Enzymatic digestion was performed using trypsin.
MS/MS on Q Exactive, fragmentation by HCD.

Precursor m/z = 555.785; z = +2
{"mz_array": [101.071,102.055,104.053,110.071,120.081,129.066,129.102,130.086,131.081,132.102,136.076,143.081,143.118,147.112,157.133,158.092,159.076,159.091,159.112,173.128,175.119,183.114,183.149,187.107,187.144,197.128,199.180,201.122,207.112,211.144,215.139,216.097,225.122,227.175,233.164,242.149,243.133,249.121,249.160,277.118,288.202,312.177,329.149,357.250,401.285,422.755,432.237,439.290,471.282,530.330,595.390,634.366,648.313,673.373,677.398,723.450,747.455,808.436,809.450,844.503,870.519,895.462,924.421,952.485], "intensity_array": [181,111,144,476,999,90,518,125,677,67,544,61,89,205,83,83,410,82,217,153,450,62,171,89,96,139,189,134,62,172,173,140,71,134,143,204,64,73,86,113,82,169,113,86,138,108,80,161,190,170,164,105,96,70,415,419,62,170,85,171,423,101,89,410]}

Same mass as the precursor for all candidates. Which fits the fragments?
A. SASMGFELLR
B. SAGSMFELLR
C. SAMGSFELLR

The answer is B.

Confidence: almost certain, 99%
Assigned peaks: 102.055 (Imm-E), 104.053 (Imm-M), 120.081 (Imm-F), 131.081 (a2), 158.092 (y1-NH3), 159.076 (b2), 175.119 (y1), 216.097 (b3), 288.202 (y2), 401.285 (y3), 530.330 (y4), 677.398 (y5), 808.436 (y6), 895.462 (y7), 952.485 (y8)